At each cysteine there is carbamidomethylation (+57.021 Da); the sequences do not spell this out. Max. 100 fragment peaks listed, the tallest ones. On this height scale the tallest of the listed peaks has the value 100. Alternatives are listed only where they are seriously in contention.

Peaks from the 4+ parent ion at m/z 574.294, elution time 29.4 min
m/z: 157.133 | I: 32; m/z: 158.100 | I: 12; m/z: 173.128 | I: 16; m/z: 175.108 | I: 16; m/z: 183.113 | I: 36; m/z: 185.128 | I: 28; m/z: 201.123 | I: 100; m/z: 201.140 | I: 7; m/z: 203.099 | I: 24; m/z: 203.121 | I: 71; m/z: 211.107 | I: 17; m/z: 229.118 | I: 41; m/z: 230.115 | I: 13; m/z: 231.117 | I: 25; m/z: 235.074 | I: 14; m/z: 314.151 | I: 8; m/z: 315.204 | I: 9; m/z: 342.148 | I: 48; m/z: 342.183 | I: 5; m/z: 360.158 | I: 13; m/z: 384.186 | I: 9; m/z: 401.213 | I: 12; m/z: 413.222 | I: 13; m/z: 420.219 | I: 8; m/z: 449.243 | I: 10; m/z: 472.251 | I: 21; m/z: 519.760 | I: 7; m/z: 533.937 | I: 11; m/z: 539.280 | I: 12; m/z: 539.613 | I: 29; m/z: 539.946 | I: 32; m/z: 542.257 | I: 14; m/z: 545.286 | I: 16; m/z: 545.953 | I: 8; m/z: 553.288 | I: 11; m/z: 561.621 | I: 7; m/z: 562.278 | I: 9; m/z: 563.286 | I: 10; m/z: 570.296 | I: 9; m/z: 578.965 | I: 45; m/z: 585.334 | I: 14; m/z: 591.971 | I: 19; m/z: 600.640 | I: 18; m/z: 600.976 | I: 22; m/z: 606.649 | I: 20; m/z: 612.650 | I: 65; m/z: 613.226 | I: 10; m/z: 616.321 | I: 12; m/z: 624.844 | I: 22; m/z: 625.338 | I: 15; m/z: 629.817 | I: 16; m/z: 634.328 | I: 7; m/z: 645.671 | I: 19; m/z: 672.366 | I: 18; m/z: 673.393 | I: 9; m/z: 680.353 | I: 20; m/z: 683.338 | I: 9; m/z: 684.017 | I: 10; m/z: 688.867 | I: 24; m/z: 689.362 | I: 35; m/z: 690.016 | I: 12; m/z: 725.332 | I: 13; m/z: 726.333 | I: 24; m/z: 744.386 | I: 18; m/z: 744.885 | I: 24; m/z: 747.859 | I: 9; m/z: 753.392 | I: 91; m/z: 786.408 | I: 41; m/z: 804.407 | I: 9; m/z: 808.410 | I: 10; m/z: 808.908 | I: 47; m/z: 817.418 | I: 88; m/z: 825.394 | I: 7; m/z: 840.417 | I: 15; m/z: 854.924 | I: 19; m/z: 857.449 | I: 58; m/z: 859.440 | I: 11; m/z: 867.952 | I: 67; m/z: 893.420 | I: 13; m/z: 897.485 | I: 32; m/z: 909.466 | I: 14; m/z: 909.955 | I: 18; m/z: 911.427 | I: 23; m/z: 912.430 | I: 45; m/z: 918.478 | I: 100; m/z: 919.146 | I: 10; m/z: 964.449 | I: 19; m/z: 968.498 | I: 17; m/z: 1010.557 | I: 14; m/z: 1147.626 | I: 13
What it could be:
- EVMVTTQEQTHISHEQIRK - very strong, 99%
Mods: none
Explained intensity: 55%
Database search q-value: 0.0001
From protein: Titin (Ttn, A2ASS6)
Observed mass: 2293.147 Da
Assignments:
m/z 201.123: a2
m/z 203.121: int(VM-CO)
m/z 211.107: b2-H2O
m/z 229.118: b2
m/z 231.117: int(VM)
m/z 342.148: b3-H2O
m/z 360.158: b3
m/z 449.243: y7++
m/z 542.257: b5-H2O
m/z 545.286: y13+++
m/z 578.965: y14+++
m/z 612.650: y15+++
m/z 616.321: y10-NH3++
m/z 624.844: y10++
m/z 645.671: y16+++
m/z 673.393: y5
m/z 680.353: y11-NH3++
m/z 688.867: y11++
m/z 689.362: y17+++
m/z 744.386: y12-H2O++
m/z 744.885: y12-NH3++
m/z 753.392: y12++
m/z 808.410: y13-H2O++
m/z 808.908: y13-NH3++
m/z 817.418: y13++
m/z 859.440: y14-NH3++
m/z 867.952: y14++
m/z 897.485: y7
m/z 909.466: y15-H2O++
m/z 909.955: y15-NH3++
m/z 918.478: y15++
m/z 1010.557: y8
m/z 1147.626: y9

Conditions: Sample species: Mus musculus. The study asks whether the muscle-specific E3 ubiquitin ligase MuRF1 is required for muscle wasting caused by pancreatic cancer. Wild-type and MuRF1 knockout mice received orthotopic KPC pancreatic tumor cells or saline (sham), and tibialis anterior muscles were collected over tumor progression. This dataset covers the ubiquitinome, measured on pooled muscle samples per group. Recorded for this sample: material: tibialis anterior muscle (pooled); extract: diGly (K-ε-GG) ubiquitin remnant peptide enrichment. Digest: trypsin. These are HCD spectra acquired on Orbitrap Fusion Lumos.